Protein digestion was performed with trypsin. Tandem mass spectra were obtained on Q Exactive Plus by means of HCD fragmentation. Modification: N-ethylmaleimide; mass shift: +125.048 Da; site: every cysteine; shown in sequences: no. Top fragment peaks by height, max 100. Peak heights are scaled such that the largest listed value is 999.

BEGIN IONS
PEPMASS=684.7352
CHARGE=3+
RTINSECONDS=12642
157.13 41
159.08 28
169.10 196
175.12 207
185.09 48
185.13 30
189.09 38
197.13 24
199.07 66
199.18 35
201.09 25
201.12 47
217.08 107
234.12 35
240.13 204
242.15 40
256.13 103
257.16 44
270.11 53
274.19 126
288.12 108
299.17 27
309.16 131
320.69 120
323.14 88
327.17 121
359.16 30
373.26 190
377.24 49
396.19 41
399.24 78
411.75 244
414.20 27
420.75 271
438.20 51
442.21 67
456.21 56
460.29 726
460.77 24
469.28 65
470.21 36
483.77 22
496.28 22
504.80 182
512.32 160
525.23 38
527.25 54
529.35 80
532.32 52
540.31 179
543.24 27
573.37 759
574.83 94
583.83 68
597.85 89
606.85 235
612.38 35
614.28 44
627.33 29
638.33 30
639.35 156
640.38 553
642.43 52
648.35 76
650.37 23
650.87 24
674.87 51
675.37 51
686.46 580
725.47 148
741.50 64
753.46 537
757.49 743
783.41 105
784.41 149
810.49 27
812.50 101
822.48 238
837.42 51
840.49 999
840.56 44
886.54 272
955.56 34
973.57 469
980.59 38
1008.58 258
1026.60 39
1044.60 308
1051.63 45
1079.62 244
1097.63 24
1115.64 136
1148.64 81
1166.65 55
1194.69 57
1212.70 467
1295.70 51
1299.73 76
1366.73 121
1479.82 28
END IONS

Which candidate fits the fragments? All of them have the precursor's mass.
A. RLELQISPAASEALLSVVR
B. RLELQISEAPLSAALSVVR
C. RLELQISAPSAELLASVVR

Answer: A (RLELQISPAASEALLSVVR). Matched b and y fragment ions: 34 for A, 18 for B and 25 for C.

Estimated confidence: almost certain
Peak annotations:
  840.49 b7
  573.37 y5
  757.49 y7
  460.29 y4
  686.46 y6
  640.38 b5
  753.46 b6
  973.57 y9
  1212.70 y12
  1044.60 y10
  886.54 y8
  420.75 b7++
  1008.58 b9
  411.75 b7-H2O++
  1079.62 b10
  822.48 b7-H2O
  606.85 y12++
  175.12 y1
  240.13 int. PAA
  169.10 int. PA
  373.26 y3
  504.80 b9++
  540.31 b10++
  512.32 b4
  639.35 b12-H2O++
  725.47 a6
  1115.64 y11
  274.19 y2
  327.17 int. SPAA
  1366.73 b13
  320.69 b5++
  288.12 int. ASE
  217.08 int. SE
  256.13 int. SPA
  812.50 a7
  574.83 b11-H2O++
  597.85 y12-H2O++
  1148.64 b11-H2O
  399.24 b3
  648.35 b12++
  1299.73 y13
  583.83 b11++
  199.07 int. SE-H2O
  469.28 b8++
  1194.69 y12-H2O
  456.21 int. PAASE
  1166.65 b11
  527.25 int. PAASEA
  270.11 int. ASE-H2O
  1295.70 b12
  675.37 b13-H2O++ M+1
  674.87 b13-H2O++
  377.24 b6++
  185.09 int. SP
  201.12 int. IS
  1051.63 a10
  257.16 y2-NH3
  157.13 int. AL-CO
  242.15 int. LQ
  1026.60 y10-H2O
  980.59 a9
  189.09 int. SE-CO
  612.38 a5
  955.56 y9-H2O
  185.13 int. AL
  359.16 int. AASE
  1479.82 b14
  159.08 int. AS
  201.09 int. EA
  1097.63 y11-H2O
  650.87 y13++ M+1
  650.37 y13++
  496.28 b9-NH3++